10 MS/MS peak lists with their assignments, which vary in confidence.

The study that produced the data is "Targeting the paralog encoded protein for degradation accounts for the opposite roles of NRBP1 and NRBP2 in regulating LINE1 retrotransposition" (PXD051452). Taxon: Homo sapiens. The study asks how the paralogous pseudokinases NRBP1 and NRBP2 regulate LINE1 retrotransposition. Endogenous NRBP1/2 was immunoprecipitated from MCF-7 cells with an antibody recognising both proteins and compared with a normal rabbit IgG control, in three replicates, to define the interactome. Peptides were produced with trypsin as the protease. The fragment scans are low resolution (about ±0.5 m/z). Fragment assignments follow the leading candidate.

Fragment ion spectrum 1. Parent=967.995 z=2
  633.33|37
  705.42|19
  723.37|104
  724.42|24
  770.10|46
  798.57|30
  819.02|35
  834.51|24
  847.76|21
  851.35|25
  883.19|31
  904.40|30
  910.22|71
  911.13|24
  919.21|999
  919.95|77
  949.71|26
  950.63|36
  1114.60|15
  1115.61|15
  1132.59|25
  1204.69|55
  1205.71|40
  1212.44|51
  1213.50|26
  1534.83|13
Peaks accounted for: 633.33 b8-98, 705.42 y6-18, 723.37 y6, 724.42 y6 iso1, 798.57 y16-98(2+), 819.02 y15(2+), 851.35 y7, 883.19 y17(2+), 904.40 y8-18, 919.21 prec-98(2+), 1114.60 b13-98, 1204.69 y11, 1205.71 y11 iso1, 1212.44 b13, 1213.50 b13 iso1, 1534.83 b16
Possible identities:
  GLAGPPAS(ph)PGKAQPPKPER [0.85]
Monoisotopic mass: 1933.9775 Da | From protein: NHS-like protein 3 (NHSL3, Q9P206) | Measured neutral mass: 1933.975 Da | Order taken from the database: G1-L2, A3-G4, P5-S8, P9-A12, P14-K16, P17-R19

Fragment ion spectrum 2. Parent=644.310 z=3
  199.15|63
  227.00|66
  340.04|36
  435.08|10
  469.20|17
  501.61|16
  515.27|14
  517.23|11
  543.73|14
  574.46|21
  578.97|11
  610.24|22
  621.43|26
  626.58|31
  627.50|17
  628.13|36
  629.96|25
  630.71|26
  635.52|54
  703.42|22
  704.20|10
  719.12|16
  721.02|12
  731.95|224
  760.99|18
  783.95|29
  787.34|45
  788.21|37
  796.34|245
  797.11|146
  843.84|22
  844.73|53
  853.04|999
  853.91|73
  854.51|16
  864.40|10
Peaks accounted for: 199.15 a2, 227.00 b2, 340.04 b3, 703.42 y12(2+), 731.95 y13(2+), 787.34 y14-18(2+), 796.34 y14(2+), 843.84 y15-18(2+), 853.04 y15(2+)
Possible identities:
  (+26)-SLLEGQEDHYNNLSASK [0.35]
Measured neutral mass: 1929.908 Da

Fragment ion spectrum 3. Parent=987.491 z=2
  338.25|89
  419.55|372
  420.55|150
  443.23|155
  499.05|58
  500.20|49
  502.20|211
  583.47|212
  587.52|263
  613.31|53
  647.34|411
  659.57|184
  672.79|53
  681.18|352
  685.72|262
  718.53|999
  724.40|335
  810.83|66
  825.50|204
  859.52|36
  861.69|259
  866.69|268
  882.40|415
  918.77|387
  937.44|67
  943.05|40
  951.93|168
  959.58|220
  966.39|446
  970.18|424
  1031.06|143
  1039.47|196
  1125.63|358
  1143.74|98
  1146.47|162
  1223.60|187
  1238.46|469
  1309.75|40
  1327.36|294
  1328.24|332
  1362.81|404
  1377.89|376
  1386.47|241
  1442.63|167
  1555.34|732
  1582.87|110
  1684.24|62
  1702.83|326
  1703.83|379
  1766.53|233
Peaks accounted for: 647.34 y5, 718.53 y6, 918.77 y8, 1125.63 b10-18, 1143.74 b10, 1146.47 y10, 1309.75 b12-18, 1442.63 b13, 1702.83 b15, 1703.83 b15 iso1
Possible identities:
  (+26)-IEESITEDLSLADLM(ox)PR [0.80]
Measured neutral mass: 1972.967 Da

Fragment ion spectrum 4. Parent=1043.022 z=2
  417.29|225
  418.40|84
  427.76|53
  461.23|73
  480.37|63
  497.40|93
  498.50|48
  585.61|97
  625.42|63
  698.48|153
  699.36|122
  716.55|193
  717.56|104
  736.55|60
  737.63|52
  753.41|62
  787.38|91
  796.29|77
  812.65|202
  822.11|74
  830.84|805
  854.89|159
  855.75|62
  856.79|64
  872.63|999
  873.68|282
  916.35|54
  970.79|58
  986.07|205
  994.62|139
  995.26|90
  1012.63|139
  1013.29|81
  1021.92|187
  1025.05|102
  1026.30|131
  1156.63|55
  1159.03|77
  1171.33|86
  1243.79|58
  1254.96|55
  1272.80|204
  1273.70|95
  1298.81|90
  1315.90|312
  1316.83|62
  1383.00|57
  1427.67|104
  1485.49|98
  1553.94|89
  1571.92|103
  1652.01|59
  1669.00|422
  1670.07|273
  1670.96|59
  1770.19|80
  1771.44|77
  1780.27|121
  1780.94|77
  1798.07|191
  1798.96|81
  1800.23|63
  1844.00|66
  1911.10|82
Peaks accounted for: 417.29 y3, 418.40 y3 iso1, 480.37 b5-17, 497.40 b5, 625.42 b6, 736.55 b7-17, 753.41 b7, 830.84 y14(2+), 872.63 y7, 873.68 y7 iso1, 970.79 y8-17, 994.62 y17(2+), 1315.90 y11-17, 1316.83 y11-17 iso1, 1553.94 b14, 1571.92 y13-17, 1652.01 b15-17, 1669.00 b15, 1670.07 b15 iso1, 1780.94 b16-17, 1798.07 b16, 1798.96 b16 iso1, 1911.10 b17
Possible identities:
  (+26)-AQAEAQQPTFDALRDELR [0.85]
Monoisotopic mass: 2084.0287 Da | From protein: Plectin (PLEC, Q15149) | Measured neutral mass: 2084.029 Da | Order taken from the database: Q2-E4, P8-D11, A12-R14

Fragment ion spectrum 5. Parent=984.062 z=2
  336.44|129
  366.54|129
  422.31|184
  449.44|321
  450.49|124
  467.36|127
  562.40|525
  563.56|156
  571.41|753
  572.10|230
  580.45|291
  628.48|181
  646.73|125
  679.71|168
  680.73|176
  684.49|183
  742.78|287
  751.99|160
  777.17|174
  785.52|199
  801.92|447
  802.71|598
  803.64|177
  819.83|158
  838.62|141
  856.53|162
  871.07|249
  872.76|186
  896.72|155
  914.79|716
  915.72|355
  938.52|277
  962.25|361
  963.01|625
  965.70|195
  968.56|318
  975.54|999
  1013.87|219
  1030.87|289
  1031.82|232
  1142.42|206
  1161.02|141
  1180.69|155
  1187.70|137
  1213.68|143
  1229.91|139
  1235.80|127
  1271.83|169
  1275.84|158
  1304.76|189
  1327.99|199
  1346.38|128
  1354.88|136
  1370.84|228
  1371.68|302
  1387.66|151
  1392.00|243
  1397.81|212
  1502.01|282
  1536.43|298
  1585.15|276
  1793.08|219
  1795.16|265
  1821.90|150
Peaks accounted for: 366.54 b3, 449.44 b4-18, 450.49 b4-18 iso1, 467.36 b4, 562.40 b5-18, 563.56 b5-18 iso1, 571.41 y4-17 or y9-18(2+), 580.45 b5 or y9(2+), 679.71 b6, 684.49 y5-17, 785.52 y6-17, 801.92 y13(2+), 802.71 y6, 803.64 y6 iso1, 914.79 y15(2+), 975.54 prec-18(2+), 1030.87 y8, 1031.82 y8 iso1, 1271.83 y10-17, 1370.84 y11-17, 1387.66 y11, 1793.08 b15
Possible identities:
  (+26)-ILITIVEEVETLRQER [0.85]
Monoisotopic mass: 1966.1099 Da | From protein: Plectin (PLEC, Q15149) | Measured neutral mass: 1966.109 Da | Order taken from the database: V9-E10, T11-E15

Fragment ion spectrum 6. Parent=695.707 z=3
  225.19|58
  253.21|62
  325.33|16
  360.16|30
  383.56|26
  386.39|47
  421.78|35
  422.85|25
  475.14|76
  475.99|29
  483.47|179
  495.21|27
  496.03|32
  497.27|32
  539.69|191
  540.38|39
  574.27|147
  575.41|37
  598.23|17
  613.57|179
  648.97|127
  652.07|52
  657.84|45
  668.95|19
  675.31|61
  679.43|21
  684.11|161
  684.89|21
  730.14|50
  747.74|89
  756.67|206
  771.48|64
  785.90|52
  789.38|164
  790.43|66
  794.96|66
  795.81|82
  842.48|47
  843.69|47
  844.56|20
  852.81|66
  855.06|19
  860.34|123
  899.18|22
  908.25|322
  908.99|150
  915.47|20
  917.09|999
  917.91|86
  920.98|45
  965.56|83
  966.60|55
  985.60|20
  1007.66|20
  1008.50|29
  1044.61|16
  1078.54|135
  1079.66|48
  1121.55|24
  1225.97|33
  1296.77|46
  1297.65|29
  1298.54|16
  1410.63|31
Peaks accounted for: 225.19 a2, 253.21 b2, 360.16 y3, 475.14 y4, 475.99 y4 iso1, 483.47 b8(2+), 495.21 y9-18(2+), 497.27 b4, 539.69 b9(2+), 574.27 y5, 575.41 y5 iso1, 613.57 b10(2+), 648.97 b11(2+), 675.31 y6, 747.74 b13-18(2+) or b13-17(2+), 756.67 b13(2+), 785.90 y14-18(2+), 789.38 y7, 790.43 y7 iso1, 794.96 y14(2+), 842.48 y8-18, 860.34 y8, 908.25 y16-18(2+) or y16-17(2+), 917.09 y16(2+), 965.56 b8, 966.60 b8 iso1, 1078.54 b9, 1079.66 b9 iso1, 1296.77 b11, 1297.65 b11 iso1, 1410.63 b12
Possible identities:
  (+26)-IIEDLRAQIFANTVDNAR [0.75]
Measured neutral mass: 2084.099 Da

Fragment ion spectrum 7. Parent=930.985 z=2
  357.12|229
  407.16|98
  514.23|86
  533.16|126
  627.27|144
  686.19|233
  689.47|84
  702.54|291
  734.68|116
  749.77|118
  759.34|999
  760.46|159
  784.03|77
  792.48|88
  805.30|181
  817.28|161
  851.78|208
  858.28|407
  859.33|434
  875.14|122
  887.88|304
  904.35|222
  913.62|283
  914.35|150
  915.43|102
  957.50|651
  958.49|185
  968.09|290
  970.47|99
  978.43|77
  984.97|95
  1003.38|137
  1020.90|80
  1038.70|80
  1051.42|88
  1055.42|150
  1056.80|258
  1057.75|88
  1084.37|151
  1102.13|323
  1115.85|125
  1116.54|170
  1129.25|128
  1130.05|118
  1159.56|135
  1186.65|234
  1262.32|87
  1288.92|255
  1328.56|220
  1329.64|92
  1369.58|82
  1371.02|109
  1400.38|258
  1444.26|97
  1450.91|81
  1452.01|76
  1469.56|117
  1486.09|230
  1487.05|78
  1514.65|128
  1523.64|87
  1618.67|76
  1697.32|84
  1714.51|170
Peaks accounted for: 357.12 y3-18, 533.16 b5, 702.54 y6, 759.34 y7, 760.46 y7 iso1, 805.30 b7, 858.28 y8, 904.35 b8, 957.50 y9, 958.49 y9 iso1, 1003.38 b9, 1038.70 y10-18, 1056.80 y10, 1057.75 y10 iso1, 1084.37 b10-18, 1102.13 b10, 1159.56 b11, 1328.56 y12, 1329.64 y12 iso1, 1369.58 b13-18, 1469.56 b14-17
Possible identities:
  M(ox)SINAE(me)EVVVGDLVEVK [0.45]
  M(ox)SINAEE(me)VVVGDLVEVK [0.45]
The doubt is over which residue is modified.
From protein: Sodium/potassium-transporting ATPase subunit alpha-1 (ATP1A1, P05023) | Measured neutral mass: 1859.955 Da

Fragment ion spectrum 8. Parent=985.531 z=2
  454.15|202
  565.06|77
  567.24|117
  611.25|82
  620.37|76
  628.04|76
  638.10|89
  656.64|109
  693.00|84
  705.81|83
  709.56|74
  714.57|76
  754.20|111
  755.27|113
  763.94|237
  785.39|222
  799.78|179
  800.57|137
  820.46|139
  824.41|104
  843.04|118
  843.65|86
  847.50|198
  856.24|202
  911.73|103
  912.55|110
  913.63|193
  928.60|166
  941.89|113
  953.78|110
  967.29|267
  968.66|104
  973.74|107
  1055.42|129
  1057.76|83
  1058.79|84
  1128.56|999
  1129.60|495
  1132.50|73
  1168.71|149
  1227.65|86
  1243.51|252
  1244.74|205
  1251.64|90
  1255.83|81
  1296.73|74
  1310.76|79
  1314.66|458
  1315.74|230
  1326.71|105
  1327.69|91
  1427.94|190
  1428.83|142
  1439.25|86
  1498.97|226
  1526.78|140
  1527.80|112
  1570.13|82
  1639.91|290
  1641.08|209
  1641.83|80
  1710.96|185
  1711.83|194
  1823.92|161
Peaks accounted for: 454.15 b5-18, 565.06 y10(2+), 656.64 b7, 709.56 b8-18, 714.57 y13(2+), 763.94 b15(2+), 785.39 y15(2+), 820.46 b16(2+), 824.41 b9-18, 912.55 b18(2+), 913.63 b10, 928.60 y8, 1057.76 y9, 1128.56 y10, 1129.60 y10 iso1, 1243.51 y11, 1296.73 y12-18, 1314.66 y12, 1315.74 y12 iso1, 1326.71 b13, 1327.69 b13 iso1, 1427.94 y13, 1428.83 y13 iso1, 1498.97 y14, 1526.78 b15, 1527.80 b15 iso1, 1570.13 y15, 1639.91 b16, 1641.08 b16 iso1, 1710.96 b17, 1711.83 b17 iso1, 1823.92 b18
Possible identities:
  ASLEAAIADAEQRGE(me)LAIK [0.80]
  ASLEAAIADAEQR(me)GELAIK [0.05]
The doubt is over which residue is modified.
From protein: Keratin, type II cytoskeletal 8 (KRT8, P05787) | Measured neutral mass: 1969.047 Da

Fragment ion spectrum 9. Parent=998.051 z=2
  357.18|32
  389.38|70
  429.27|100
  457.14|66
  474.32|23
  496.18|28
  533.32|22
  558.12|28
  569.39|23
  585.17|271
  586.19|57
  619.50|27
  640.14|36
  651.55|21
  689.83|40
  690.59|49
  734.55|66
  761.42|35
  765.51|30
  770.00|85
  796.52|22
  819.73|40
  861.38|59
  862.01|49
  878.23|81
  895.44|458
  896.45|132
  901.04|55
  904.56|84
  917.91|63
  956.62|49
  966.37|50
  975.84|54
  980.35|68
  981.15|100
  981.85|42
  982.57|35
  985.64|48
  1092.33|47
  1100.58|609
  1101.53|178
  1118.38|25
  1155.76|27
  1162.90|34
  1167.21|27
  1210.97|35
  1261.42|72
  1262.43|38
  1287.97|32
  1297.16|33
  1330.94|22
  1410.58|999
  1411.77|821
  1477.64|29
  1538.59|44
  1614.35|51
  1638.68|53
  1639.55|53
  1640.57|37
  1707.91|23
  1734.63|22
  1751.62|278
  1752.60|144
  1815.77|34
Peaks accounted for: 357.18 y3, 429.27 a4, 457.14 b4, 585.17 b5, 586.19 b5 iso1, 770.00 y14(2+), 878.23 b8-17, 895.44 b8, 896.45 b8 iso1, 904.56 y8, 1100.58 y10, 1101.53 y10 iso1, 1261.42 b12, 1262.43 b12 iso1, 1410.58 y13, 1411.77 y13 iso1, 1638.68 b15, 1639.55 b15 iso1, 1751.62 b16, 1752.60 b16 iso1
Possible identities:
  (+26)-IGPYQPNVPVGIDYVIPK [0.90]
Monoisotopic mass: 1994.0877 Da | From protein: Matrin-3 (MATR3, P43243) | Measured neutral mass: 1994.087 Da | Order taken from the database: I1-Y4, P6-V8, P9-V10, G11-I12, D13-V15, P17-K18

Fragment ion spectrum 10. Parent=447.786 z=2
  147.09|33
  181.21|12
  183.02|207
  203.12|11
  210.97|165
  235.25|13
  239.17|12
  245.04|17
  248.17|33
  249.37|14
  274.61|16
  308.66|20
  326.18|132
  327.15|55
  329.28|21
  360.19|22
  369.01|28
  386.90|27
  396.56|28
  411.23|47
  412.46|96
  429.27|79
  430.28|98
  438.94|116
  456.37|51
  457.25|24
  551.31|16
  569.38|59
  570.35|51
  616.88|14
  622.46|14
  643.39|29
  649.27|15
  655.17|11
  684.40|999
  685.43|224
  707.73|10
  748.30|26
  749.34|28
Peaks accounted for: 147.09 y1, 183.02 a2, 210.97 b2, 326.18 b3, 411.23 a4, 438.94 prec-18(2+), 456.37 y4, 569.38 y5, 684.40 y6, 685.43 y6 iso1, 748.30 b7
Possible identities:
  (+26)-ALDIPLVK [0.75]
Measured neutral mass: 893.557 Da